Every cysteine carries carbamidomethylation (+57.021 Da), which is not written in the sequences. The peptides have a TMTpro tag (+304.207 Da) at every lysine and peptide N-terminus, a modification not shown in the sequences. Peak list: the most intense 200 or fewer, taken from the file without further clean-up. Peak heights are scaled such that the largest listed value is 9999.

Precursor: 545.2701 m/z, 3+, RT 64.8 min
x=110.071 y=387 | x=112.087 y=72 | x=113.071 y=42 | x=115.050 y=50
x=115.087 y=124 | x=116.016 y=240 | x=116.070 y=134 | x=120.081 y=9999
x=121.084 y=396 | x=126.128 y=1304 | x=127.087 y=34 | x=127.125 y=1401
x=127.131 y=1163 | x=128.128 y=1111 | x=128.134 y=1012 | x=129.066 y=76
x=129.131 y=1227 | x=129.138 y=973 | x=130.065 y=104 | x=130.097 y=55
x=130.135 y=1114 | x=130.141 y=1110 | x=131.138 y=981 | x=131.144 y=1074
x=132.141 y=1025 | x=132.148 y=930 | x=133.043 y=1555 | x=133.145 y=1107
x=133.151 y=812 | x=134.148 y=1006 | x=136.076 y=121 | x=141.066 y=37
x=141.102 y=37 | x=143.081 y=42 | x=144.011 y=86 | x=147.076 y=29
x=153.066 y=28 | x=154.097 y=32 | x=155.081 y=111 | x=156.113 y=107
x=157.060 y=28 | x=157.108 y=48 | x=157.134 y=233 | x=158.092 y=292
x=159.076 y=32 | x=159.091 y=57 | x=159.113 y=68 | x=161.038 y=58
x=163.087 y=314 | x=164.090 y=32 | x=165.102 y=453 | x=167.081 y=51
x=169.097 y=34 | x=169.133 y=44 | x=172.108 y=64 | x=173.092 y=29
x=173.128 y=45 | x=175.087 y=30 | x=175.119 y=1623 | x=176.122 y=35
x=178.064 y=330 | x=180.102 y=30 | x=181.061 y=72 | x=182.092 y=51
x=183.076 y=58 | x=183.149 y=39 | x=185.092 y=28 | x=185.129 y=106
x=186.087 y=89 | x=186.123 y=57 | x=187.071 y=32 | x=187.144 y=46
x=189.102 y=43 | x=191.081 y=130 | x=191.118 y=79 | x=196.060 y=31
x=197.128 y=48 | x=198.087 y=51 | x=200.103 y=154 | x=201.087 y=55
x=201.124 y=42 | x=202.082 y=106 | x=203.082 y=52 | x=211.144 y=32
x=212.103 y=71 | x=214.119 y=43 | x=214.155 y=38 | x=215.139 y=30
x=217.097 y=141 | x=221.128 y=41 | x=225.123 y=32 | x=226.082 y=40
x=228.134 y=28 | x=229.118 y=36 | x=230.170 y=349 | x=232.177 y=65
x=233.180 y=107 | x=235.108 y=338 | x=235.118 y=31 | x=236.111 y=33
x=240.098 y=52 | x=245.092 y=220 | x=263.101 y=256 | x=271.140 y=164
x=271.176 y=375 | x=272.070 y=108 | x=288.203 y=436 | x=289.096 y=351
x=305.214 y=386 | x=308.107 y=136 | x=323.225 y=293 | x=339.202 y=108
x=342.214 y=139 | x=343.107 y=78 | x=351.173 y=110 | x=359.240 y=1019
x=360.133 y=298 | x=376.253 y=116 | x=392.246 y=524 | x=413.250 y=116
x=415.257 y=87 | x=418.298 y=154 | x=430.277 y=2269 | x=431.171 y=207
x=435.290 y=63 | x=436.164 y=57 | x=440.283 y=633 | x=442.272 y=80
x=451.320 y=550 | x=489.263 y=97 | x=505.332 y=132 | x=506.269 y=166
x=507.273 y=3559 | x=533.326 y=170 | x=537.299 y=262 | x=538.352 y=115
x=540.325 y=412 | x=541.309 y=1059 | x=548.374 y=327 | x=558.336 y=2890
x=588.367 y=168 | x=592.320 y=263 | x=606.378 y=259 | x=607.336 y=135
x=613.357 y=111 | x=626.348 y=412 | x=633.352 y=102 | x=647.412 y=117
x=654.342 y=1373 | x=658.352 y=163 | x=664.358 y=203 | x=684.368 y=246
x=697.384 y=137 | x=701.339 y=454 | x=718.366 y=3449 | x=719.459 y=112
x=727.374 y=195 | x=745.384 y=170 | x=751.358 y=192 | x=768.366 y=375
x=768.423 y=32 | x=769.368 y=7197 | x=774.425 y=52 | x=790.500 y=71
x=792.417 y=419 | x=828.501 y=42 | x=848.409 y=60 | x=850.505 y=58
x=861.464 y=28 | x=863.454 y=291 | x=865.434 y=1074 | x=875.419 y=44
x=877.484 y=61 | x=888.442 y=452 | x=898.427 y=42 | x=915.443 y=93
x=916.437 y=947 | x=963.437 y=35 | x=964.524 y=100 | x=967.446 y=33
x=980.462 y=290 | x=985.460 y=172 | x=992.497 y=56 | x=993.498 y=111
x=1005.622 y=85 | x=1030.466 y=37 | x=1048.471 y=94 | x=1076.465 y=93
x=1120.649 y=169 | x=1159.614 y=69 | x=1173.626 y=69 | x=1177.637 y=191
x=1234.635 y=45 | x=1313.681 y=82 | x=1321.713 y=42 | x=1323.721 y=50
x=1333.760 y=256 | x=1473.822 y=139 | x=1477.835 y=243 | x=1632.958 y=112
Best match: SDFDFCQAAIR
Match confidence: almost certain, 99%
Molecular formula: C65[13C]7H109N17[15N]2O22S
Monoisotopic mass: 1632.7891 Da
Explained intensity: 80%
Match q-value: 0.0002
From protein: Threonine synthase-like 1 (Thnsl1, E9PTK4)
Residues: 435-445
Residues the ladder does not order: none
Peaks accounted for:
- imm(R-17), 112.087
- int(AA-28), 115.087
- imm(F), 120.081
- imm(F) 13C, 121.084
- reporter ion, 126.128
- reporter ion, 127.125
- reporter ion, 127.131
- reporter ion, 128.128
- reporter ion, 128.134
- reporter ion, 129.131
- reporter ion, 129.138
- reporter ion, 130.135
- reporter ion, 130.141
- reporter ion, 131.138
- reporter ion, 131.144
- reporter ion, 132.141
- reporter ion, 132.148
- imm(C(cam)), 133.043
- reporter ion, 133.145
- reporter ion, 133.151
- reporter ion, 134.148
- int(AA), 143.081
- y1-18, 157.108
- int(AI-28), 157.134
- y1-17, 158.092
- int(QA-28), 172.108
- y1, 175.119
- y1 13C, 176.122
- int(AI), 185.129
- int(QA), 200.103
- int(DF-28), 235.108
- int(DF-28) 13C, 236.111
- int(DF), 263.101
- int(QAA), 271.140
- y2-17, 271.176
- y2, 288.203
- int(CQ), 289.096
- cleaved tag, 305.214
- int(FC), 308.107
- y3-17, 342.214
- y6-17^2+, 351.173
- y3, 359.240
- int(CQA), 360.133
- b1, 392.246
- y4-17, 413.250
- y4, 430.277
- int(CQAA), 431.171
- int(FCQ), 436.164
- b2-18, 489.263
- b2, 507.273
- y5-17, 541.309
- y5, 558.336
- a3, 626.348
- b3, 654.342
- y6-17, 701.339
- y6, 718.366
- b4-18, 751.358
- b4, 769.368
- y7-17, 848.409
- y7, 865.434
- a5, 888.442
- b5-18, 898.427
- b5, 916.437
- y8-17, 963.437
- y8, 980.462
- a6, 1048.471
- b6, 1076.465

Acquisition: Sample species: Rattus norvegicus. The sample: material: hippocampus; time: young adult (8 weeks old at start); tmt mix: ethanol gavage and water gavage rats; fraction: 21. Proteolytic enzyme: trypsin. Tandem mass spectra were obtained on Q Exactive HF.